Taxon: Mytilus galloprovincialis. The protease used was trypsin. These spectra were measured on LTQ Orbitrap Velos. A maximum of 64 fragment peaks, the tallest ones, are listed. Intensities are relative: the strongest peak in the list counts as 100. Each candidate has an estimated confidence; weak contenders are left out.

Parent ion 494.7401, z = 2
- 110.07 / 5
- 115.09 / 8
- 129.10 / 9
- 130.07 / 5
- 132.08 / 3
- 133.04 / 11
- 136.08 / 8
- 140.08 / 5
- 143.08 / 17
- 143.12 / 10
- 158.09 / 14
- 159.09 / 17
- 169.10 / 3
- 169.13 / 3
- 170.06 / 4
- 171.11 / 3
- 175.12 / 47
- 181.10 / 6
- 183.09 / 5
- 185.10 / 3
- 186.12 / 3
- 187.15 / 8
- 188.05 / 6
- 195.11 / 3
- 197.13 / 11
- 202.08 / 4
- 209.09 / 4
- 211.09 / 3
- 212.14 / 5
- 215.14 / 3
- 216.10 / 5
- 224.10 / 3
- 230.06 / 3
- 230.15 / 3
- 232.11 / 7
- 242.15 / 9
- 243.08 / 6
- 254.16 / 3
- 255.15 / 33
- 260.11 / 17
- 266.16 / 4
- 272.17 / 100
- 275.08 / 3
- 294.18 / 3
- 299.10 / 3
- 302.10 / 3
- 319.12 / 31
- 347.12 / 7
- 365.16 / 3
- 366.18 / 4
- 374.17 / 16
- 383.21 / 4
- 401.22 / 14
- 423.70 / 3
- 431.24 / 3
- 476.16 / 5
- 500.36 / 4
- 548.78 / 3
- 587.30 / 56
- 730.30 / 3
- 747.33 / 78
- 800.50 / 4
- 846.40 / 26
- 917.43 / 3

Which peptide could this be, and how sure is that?
AAVC[Carbamidomethyl]WEPR (99%)

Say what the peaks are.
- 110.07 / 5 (unknown)
- 115.09 / 8 (a2)
- 129.10 / 9 (unknown)
- 130.07 / 5 (unknown)
- 132.08 / 3 (unknown)
- 133.04 / 11 (C(cam) immonium)
- 136.08 / 8 (unknown)
- 140.08 / 5 (unknown)
- 143.08 / 17 (b2)
- 143.12 / 10 (int AV-CO)
- 158.09 / 14 (y1-NH3)
- 159.09 / 17 (W immonium)
- 169.10 / 3 (unknown)
- 169.13 / 3 (unknown)
- 170.06 / 4 (unknown)
- 171.11 / 3 (int AV)
- 175.12 / 47 (y1)
- 181.10 / 6 (unknown)
- 183.09 / 5 (unknown)
- 185.10 / 3 (unknown)
- 186.12 / 3 (unknown)
- 187.15 / 8 (unknown)
- 188.05 / 6 (unknown)
- 195.11 / 3 (unknown)
- 197.13 / 11 (unknown)
- 202.08 / 4 (unknown)
- 209.09 / 4 (unknown)
- 211.09 / 3 (unknown)
- 212.14 / 5 (unknown)
- 215.14 / 3 (unknown)
- 216.10 / 5 (unknown)
- 224.10 / 3 (unknown)
- 230.06 / 3 (unknown)
- 230.15 / 3 (unknown)
- 232.11 / 7 (int VC[Carbamidomethyl]-CO)
- 242.15 / 9 (b3)
- 243.08 / 6 (unknown)
- 254.16 / 3 (y2-H2O)
- 255.15 / 33 (y2-NH3)
- 260.11 / 17 (int VC[Carbamidomethyl])
- 266.16 / 4 (unknown)
- 272.17 / 100 (y2)
- 275.08 / 3 (unknown)
- 294.18 / 3 (unknown)
- 299.10 / 3 (unknown)
- 302.10 / 3 (unknown)
- 319.12 / 31 (unknown)
- 347.12 / 7 (unknown)
- 365.16 / 3 (y5-H2O^2+)
- 366.18 / 4 (unknown)
- 374.17 / 16 (y5^2+)
- 383.21 / 4 (y3-H2O)
- 401.22 / 14 (y3)
- 423.70 / 3 (y6^2+)
- 431.24 / 3 (unknown)
- 476.16 / 5 (int C[Carbamidomethyl]WE)
- 500.36 / 4 (unknown)
- 548.78 / 3 (unknown)
- 587.30 / 56 (y4)
- 730.30 / 3 (y5-NH3)
- 747.33 / 78 (y5)
- 800.50 / 4 (unknown)
- 846.40 / 26 (y6)
- 917.43 / 3 (y7)

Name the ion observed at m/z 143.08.
Peak at m/z 143.08, assigned b2: the first 2 residues (AA), charge 1+.

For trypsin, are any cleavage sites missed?
Count: 0.

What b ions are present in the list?
b2 and b3.

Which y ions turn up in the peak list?
y1, y2, y3, y4, y5, y6 and y7.